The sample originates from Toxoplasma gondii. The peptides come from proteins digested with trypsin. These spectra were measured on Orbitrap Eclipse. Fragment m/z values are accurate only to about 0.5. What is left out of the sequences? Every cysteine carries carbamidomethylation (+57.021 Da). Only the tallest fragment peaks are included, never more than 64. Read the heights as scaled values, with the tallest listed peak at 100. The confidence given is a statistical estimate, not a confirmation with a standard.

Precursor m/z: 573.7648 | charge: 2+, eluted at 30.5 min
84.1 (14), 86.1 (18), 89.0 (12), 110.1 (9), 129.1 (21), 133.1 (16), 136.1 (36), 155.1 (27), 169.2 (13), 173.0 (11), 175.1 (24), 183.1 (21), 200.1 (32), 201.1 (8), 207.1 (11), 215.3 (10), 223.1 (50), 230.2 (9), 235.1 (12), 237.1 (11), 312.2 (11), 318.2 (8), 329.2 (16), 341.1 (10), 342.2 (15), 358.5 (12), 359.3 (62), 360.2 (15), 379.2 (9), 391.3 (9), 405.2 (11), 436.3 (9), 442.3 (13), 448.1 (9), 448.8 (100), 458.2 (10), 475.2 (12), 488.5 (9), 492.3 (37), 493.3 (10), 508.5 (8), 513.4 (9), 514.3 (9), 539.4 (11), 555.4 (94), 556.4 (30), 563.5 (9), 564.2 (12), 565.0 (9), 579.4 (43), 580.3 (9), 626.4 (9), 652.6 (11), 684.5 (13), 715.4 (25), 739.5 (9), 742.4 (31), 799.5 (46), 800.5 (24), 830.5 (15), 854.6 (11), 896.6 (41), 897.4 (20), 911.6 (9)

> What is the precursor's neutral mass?
1145.515 Da, found by subtracting 1.00728 from the m/z and multiplying the difference by 2.

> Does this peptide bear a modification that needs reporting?
Negative.

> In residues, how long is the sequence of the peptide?
Length: 10 residues.

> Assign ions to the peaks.
immonium Y 136.1 | y1+ 175.1 | a2+ 223.1 | b4+ 405.2 | y8++ 448.8 | y4+ 492.3 | y4+ M+1 493.3 | y5+ 579.4 | y5+ M+1 580.3 | y6+ 742.4 | y7+ 799.5 | y7+ M+1 800.5 | y8+ 896.6

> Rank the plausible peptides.
SYPGYSPYGR
Match probability: 99%

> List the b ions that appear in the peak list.
b4.

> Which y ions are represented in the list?
y1, y4, y5, y6, y7 and y8.